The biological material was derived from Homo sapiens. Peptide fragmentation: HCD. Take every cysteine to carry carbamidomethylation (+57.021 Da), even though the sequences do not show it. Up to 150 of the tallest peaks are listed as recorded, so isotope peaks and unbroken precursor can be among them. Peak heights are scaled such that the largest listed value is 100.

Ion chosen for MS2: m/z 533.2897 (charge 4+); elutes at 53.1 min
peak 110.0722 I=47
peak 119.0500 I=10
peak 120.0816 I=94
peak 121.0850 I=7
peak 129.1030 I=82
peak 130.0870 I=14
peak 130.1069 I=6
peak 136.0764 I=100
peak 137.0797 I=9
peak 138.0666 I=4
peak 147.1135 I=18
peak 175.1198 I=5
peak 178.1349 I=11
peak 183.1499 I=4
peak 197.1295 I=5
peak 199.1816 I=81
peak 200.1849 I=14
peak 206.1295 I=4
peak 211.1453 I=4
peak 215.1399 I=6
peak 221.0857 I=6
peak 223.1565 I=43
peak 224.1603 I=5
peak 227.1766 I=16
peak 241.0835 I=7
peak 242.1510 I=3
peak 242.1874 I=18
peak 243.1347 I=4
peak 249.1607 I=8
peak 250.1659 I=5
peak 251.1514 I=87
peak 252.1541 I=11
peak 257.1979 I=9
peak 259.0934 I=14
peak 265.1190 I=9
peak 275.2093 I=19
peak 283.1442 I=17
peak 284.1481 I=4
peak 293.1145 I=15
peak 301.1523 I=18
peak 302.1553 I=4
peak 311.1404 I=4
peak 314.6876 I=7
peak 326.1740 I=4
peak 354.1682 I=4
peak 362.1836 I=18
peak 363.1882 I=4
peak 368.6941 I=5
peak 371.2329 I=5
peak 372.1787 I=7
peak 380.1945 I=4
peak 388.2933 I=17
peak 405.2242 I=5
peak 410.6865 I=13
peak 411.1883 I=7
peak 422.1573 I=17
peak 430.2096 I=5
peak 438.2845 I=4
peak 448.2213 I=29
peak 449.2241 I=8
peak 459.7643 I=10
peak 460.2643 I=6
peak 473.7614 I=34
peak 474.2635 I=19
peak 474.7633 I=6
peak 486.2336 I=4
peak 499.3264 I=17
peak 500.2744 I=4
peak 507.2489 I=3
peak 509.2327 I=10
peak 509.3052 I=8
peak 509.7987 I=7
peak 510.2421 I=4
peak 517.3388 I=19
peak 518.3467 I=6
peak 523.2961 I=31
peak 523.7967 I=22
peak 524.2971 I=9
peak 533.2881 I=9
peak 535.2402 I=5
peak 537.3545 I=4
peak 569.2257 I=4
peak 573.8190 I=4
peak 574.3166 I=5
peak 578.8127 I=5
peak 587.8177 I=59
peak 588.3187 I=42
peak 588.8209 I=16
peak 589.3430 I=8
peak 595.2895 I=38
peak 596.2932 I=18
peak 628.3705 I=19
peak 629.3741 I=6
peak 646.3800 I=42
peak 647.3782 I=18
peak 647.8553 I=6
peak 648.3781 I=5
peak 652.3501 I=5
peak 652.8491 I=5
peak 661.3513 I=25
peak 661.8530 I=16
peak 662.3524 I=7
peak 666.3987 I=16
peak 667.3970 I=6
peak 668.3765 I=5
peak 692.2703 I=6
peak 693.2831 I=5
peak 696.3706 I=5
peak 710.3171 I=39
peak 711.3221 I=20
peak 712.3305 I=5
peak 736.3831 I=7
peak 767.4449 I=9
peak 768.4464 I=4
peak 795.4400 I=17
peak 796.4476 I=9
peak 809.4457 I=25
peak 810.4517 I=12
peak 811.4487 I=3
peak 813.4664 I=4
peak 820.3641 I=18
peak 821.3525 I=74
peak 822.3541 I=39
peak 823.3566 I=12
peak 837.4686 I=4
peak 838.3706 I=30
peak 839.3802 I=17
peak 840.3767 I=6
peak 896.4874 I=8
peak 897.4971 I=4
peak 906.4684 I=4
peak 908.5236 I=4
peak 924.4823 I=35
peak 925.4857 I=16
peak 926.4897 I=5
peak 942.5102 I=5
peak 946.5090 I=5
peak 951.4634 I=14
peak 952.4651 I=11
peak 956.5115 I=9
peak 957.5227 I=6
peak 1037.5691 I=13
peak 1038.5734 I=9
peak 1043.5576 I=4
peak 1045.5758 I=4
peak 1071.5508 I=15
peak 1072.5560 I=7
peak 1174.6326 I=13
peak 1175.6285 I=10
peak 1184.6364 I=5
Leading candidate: HLEEARPLVEFYEEIKK
Assignment confidence: confident, 99%
Close rivals: none close
Modifications: none; Monoisotopic mass: 2129.1157 Da; Error: +6.6 ppm; Bond coverage: 13 of 16; From protein: Beta-adrenergic receptor kinase 1 (GRK2, P25098); Residues the ladder does not order: H1-L2, A5-R6, P7-L8
Peak assignments:
ion	m/z
immonium H	110.0722
immonium F	120.0816
immonium F M+1	121.0850
y1-18	129.1030
y1-17	130.0870
y1-18 M+1	130.1069
immonium Y	136.0764
immonium Y M+1	137.0797
y1	147.1135
int PL-28	183.1499
int PL	211.1453
int LE-28	215.1399
a2	223.1565
a2 M+1	224.1603
int EE-18	241.0835
int IK	242.1874
int LE	243.1347
b2	251.1514
b2 M+1	252.1541
y2-18	257.1979
int EE	259.0934
int YE-28	265.1190
y2	275.2093
int FY-28	283.1442
int FY-28 M+1	284.1481
int YE	293.1145
int FY	311.1404
y5-18(2+)	314.6876
int LEE-18	354.1682
b3-18	362.1836
b3-18 M+1	363.1882
b6(2+)	368.6941
int EIK	371.2329
int LEE	372.1787
b3	380.1945
y3	388.2933
y6(2+)	405.2242
int YEE	422.1573
int ARPL	438.2845
b8(2+)	473.7614
b8(2+) M+1	474.2635
b8(2+) M+2	474.7633
int EEAR	486.2336
y4-18	499.3264
int EEIK	500.2744
b4	509.2327
y4	517.3388
y4 M+1	518.3467
b9(2+)	523.2961
b9(2+) M+1	523.7967
b9(2+) M+2	524.2971
p(4+)	533.2881
int YEEI	535.2402
int EFYE	569.2257
b10-18(2+)	578.8127
b10(2+)	587.8177
b10(2+) M+1	588.3187
b10(2+) M+2	588.8209
y5-18	628.3705
y5-18 M+1	629.3741
y5	646.3800
y5 M+1	647.3782
y5 M+2	648.3781
b11-18(2+)	652.3501
b11-18(2+) M+1	652.8491
b11(2+)	661.3513
b11(2+) M+1	661.8530
b11(2+) M+2	662.3524
b6	736.3831
y6	809.4457
y6 M+1	810.4517
y6 M+2	811.4487
b8	946.5090
y7	956.5115
y7 M+1	957.5227
b9	1045.5758
b10	1174.6326
b10 M+1	1175.6285
y9	1184.6364